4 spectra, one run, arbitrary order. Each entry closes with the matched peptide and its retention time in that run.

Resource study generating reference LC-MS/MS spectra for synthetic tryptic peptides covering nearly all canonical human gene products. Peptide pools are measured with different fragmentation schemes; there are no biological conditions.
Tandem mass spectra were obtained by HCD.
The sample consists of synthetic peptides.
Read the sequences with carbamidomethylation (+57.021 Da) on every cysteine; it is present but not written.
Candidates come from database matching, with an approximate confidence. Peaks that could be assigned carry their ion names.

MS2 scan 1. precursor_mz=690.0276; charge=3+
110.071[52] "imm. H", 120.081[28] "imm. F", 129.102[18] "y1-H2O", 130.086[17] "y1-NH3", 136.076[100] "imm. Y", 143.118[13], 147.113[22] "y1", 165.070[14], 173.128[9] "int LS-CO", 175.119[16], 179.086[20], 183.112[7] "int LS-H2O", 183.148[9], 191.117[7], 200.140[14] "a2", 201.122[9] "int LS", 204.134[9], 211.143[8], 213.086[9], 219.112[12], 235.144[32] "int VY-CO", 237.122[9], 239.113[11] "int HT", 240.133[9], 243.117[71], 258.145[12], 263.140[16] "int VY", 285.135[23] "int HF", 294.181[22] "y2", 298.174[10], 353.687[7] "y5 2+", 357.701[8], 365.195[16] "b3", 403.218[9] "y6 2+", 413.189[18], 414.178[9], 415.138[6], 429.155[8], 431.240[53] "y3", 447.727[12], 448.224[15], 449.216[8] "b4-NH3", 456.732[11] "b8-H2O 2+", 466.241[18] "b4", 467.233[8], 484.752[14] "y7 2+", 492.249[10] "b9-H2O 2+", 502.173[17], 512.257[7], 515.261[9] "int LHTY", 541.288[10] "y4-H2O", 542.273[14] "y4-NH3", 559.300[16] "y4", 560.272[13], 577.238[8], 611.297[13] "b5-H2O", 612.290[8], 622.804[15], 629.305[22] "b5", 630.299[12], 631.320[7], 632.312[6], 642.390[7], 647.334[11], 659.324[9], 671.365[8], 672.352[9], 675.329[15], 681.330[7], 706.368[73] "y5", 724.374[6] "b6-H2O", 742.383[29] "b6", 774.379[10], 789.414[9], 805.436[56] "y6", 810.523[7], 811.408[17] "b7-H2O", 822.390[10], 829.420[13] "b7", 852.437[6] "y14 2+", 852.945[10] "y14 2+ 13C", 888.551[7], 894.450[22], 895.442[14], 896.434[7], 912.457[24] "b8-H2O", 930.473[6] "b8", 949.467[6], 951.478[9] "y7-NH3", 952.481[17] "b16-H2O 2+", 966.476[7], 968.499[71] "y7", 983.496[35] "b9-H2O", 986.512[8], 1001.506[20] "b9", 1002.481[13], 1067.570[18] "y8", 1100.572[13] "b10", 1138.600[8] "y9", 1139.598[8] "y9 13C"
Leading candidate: NLHTYLSTAVYVFQHFK
Assignment confidence: 0.99
Other candidates: none
Elution time: 59.7 minutes

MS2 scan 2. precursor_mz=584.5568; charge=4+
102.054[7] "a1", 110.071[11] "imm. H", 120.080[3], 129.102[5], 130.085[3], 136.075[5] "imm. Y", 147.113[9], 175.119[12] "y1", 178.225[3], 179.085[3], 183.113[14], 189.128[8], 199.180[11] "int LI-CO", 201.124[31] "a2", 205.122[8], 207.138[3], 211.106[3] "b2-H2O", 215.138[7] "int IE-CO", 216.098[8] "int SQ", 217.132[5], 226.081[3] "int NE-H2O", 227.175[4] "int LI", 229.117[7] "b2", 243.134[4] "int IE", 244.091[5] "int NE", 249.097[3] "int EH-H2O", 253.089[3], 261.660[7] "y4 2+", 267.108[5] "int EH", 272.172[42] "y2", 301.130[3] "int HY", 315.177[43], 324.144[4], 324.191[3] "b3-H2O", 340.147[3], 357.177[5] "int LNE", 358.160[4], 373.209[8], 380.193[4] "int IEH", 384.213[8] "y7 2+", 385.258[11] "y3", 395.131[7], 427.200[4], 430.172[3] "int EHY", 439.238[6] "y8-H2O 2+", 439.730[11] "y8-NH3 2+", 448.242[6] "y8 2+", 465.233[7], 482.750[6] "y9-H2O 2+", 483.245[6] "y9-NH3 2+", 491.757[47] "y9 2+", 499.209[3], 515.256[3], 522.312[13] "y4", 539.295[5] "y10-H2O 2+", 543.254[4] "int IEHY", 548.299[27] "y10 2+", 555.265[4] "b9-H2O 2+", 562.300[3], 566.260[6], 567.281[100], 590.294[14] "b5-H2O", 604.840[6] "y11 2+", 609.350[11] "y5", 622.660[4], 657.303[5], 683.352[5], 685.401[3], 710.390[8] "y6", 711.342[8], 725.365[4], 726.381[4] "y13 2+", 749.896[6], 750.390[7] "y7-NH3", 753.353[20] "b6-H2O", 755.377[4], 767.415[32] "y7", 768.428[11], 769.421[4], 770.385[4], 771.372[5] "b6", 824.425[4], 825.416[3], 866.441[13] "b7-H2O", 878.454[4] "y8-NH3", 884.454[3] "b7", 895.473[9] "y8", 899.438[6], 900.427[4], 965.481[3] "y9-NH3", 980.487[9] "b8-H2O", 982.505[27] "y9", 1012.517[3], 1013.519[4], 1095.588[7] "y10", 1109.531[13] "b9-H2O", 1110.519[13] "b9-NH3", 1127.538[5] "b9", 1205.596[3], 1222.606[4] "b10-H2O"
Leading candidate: EVIEHYLNELISQGTSHIPR
Assignment confidence: 0.99
Other candidates: none
Elution time: 53.8 minutes

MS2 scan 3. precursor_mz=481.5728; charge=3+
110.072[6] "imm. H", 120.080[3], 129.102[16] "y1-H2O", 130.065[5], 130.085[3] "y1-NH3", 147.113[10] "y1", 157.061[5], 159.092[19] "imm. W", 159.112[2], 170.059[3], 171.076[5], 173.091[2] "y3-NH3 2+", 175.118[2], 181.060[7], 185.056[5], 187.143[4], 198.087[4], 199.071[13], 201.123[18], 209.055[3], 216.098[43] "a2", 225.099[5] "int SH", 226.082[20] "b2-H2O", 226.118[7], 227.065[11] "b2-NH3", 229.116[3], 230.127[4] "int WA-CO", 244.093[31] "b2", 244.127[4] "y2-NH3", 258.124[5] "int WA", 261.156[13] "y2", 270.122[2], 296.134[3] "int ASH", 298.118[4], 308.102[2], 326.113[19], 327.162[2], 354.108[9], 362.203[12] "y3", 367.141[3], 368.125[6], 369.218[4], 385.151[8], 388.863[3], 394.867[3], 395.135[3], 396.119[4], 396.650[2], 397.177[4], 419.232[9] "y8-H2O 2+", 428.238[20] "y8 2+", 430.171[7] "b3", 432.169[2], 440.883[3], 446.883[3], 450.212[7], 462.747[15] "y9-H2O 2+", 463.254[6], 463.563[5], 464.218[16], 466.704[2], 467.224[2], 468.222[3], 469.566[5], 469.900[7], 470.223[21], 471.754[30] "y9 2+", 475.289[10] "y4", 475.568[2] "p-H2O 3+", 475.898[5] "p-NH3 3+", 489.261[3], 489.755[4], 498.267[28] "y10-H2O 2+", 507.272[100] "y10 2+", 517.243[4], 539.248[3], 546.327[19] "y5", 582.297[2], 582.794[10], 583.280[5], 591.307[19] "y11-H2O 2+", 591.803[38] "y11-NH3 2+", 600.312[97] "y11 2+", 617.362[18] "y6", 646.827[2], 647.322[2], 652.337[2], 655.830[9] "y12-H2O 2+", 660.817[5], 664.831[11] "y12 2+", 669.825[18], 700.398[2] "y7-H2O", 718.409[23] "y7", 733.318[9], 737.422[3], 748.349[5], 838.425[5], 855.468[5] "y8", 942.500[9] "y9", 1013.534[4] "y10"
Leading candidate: NEWASHTAALTNK
Assignment confidence: 0.99
Other candidates: none
Elution time: 26.4 minutes

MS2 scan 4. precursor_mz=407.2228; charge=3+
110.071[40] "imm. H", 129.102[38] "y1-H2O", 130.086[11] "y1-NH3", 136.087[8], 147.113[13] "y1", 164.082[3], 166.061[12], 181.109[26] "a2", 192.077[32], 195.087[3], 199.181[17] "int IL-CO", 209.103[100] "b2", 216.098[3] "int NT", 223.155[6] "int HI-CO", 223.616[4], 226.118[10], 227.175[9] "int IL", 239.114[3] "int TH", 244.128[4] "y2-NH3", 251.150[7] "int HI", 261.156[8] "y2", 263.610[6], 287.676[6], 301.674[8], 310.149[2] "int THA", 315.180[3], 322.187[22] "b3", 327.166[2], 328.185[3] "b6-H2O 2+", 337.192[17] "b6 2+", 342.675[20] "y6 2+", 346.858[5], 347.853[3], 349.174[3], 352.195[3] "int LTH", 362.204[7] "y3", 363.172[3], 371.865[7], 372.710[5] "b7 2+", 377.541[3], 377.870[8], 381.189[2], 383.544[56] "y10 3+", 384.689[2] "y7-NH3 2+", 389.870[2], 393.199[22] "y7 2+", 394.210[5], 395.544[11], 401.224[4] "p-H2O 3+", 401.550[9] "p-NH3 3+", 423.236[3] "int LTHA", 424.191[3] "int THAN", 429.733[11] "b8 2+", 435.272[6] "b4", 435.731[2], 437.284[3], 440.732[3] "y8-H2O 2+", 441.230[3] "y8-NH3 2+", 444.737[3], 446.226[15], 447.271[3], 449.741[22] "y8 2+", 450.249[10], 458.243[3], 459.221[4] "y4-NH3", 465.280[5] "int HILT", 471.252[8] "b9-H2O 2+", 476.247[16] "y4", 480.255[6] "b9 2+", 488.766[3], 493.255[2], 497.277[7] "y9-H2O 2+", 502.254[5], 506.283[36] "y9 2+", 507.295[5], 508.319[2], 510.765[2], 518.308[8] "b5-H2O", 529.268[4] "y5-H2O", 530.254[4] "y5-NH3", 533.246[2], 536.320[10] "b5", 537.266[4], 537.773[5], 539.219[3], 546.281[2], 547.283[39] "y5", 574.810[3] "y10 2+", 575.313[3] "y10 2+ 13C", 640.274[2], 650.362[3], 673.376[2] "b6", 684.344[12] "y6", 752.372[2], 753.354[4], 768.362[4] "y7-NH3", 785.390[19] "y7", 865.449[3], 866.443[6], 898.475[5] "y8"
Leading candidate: AHILTHANTNK
Assignment confidence: 0.99
Other candidates: none
Elution time: 11.4 minutes